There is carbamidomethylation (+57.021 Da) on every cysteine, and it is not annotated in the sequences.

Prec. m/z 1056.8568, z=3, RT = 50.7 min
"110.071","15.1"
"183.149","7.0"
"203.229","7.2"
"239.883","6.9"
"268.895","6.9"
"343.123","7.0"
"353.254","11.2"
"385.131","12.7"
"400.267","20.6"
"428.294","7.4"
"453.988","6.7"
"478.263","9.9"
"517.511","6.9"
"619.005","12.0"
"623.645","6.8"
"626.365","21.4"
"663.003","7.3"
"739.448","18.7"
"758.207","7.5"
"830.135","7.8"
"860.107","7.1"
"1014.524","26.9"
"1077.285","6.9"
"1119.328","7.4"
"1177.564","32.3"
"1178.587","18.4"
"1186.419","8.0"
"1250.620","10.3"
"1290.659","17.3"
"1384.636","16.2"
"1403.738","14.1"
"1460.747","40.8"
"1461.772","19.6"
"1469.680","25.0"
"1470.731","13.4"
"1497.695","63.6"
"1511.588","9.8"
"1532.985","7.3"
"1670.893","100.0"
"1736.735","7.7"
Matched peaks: y14+ (1670.89); b14+ (1497.70); y12+ (1460.75); y9+ (1177.56); y5+ (626.37); y3+ (400.27); y6+ (739.45); y10+ (1290.66); b13+ (1384.64); imm H (110.07); y11+ (1403.74); b3+ (385.13)
ID: SCHTGLGRSAGWNIPIGLLYCDLPEPRK isolated at M+1
Confidence: high
Next best: none found
Modified residues: only the fixed ones; Calculated monoisotopic mass: 3166.5804 Da; Cleavages seen: 10 of 27; Species: Homo sapiens

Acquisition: This one is from Homo sapiens. The digesting enzyme was trypsin. Fragmentation used: HCD.